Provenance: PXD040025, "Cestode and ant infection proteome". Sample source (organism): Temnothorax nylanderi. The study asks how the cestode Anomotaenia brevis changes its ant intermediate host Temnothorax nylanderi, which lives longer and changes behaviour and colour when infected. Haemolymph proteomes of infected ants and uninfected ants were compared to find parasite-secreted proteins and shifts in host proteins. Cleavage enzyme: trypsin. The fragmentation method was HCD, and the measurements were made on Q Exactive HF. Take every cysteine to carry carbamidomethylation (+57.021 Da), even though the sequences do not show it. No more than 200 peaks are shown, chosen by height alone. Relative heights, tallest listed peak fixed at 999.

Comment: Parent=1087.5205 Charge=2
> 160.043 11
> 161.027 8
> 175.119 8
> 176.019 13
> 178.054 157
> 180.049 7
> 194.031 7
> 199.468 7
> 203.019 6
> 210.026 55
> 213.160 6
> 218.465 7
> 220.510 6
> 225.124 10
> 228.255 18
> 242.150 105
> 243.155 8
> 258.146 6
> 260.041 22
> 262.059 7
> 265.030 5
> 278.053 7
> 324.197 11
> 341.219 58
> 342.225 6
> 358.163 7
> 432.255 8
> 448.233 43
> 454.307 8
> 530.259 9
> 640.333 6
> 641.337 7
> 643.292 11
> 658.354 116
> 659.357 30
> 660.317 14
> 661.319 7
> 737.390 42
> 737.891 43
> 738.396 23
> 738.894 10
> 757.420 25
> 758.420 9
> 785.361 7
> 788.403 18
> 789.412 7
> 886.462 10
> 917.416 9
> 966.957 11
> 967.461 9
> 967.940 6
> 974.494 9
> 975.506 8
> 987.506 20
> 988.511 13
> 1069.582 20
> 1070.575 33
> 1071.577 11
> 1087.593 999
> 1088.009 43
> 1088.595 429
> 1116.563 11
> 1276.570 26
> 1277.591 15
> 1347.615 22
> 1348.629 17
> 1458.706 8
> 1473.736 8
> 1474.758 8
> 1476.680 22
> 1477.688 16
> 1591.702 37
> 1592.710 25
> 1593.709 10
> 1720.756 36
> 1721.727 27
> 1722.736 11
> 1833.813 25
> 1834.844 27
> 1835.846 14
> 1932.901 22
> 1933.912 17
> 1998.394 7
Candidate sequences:
1) IQVLEDEACETEVPEREK 0.99
Elemental formula: C90H148N24O36S
Error: +2.6 ppm
Explained intensity: 26%
Precursor neutral mass: 2173.026 Da
Matched peaks: 432.255 = y3, 658.354 = y5, 757.420 = y6, 886.462 = y7, 987.506 = y8, 1116.563 = y9, 1276.570 = y10, 1347.615 = y11, 1476.680 = y12, 1591.702 = y13, 1720.756 = y14, 1833.813 = y15, 917.416 = y15++, 1932.901 = y16, 966.957 = y16++, 242.150 = b2, 341.219 = b3, 454.307 = b4, 258.146 = y2-H2O, 640.333 = y5-H2O, 641.337 = y5-NH3, 225.124 = b2-NH3, 324.197 = b3-NH3, 213.160 = internal VL, 358.163 = internal LED, 243.155 = b2 isotope, 342.225 = b3 isotope, 659.357 = y5 isotope, 758.420 = y6 isotope, 967.461 = y16++ isotope, 988.511 = y8 isotope, 1348.629 = y11 isotope, 1477.688 = y12 isotope, 1592.710 = y13 isotope, 1593.709 = y13 2nd isotope, 1933.912 = y16 isotope